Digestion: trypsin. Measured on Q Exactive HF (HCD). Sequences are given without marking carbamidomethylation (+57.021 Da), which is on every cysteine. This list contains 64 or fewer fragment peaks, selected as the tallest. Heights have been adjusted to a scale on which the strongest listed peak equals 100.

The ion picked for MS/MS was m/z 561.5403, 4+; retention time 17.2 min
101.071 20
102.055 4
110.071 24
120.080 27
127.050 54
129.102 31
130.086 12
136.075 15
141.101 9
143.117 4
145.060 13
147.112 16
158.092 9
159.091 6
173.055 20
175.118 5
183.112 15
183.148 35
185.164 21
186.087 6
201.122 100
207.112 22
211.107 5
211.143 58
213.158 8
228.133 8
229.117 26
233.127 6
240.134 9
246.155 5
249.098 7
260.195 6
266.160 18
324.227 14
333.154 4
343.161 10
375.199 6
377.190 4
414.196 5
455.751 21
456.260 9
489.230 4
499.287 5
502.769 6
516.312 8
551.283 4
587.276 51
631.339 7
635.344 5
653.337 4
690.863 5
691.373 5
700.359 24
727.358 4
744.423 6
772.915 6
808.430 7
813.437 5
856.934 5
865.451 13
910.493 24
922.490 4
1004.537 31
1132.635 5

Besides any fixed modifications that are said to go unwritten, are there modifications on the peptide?
No reportable modification.

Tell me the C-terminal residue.
Lysine [K].

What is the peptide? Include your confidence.
GDIDLNAFQHKPYLDQQIK
Reliability: confident

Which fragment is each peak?
1004.537 y8, 129.102 y1-H2O, 120.080 immonium F, 110.071 immonium H, 173.055 b2, 101.071 immonium Q, 147.112 y1, 136.075 immonium Y, 865.451 y14++, 145.060 a2, 130.086 y1-NH3, 343.161 int(DLN), 516.312 y4, 808.430 y13++, 631.339 y5, 260.195 y2, 772.915 y12++, 744.423 y6, 502.769 y8++, 1132.635 y9, 414.196 int(DLNA), 690.863 y11-NH3++, 499.287 y4-NH3, 635.344 y10++, 856.934 y14-NH3++, 333.154 int(NAF), 489.230 int(PYLD), 653.337 y16+++

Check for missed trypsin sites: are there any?
None were missed.

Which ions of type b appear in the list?
b2.

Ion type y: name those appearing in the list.
y1, y2, y4, y5, y6, y8, y9, y10, y12, y13, y14 and y16.